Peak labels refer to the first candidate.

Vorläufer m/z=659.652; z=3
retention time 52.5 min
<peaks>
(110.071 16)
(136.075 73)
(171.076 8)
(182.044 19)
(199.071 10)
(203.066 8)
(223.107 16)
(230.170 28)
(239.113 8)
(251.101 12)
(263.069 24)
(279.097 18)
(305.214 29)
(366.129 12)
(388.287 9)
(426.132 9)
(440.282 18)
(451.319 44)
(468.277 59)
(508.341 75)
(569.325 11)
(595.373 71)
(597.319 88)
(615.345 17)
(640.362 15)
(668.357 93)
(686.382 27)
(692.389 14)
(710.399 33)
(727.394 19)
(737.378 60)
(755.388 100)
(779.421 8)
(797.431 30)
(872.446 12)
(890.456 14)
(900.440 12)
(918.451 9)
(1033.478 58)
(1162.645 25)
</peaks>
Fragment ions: 755.388 b4, 668.357 b3, 597.319 b2, 508.341 y2, 136.075 immonium Y, 595.373 y3, 737.378 b4-H2O, 468.277 b1, 1033.478 b6, 451.319 y1, 710.399 y4, 797.431 y5, 305.214 intact tag, 263.069 int(DM[Oxidation]), 727.394 a4, 440.282 a1, 279.097 int(YD), 223.107 int(SY-CO), 640.362 a3, 890.456 a5, 692.389 y4-H2O, 251.101 int(SY), 366.129 int(SYD), 900.440 b5-H2O, 569.325 a2, 918.451 b5, 426.132 int(YDM[Oxidation]), 779.421 y5-H2O, 203.066 int(SD)
Ranked matches:
1. [TMTpro]-YEASYDM[Oxidation]SDSGK[TMTpro] | 99%
Modified residues: a TMTpro tag on the N-terminus, oxidation on M7 and a TMTpro tag on K12
Formula: C72[13C]14H131N15[15N]4O31S
Calculated monoisotopic mass: 1975.9330 Da
Matched intensity: 85%
Bond coverage: 11 of 11
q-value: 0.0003
Source protein: ATP-dependent 6-phosphofructokinase, platelet type (Pfkp, Q9WUA3)
Position in protein: 763-774
Taxon: Mus musculus
Residues the ladder does not order: none

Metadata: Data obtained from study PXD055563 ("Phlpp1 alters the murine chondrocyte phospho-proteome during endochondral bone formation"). Species of origin: Mus musculus. The sample: material: chondrocytes; extract: total protein (unenriched); fraction: 06. Digestion: trypsin. Spectrometer: Orbitrap Fusion Lumos.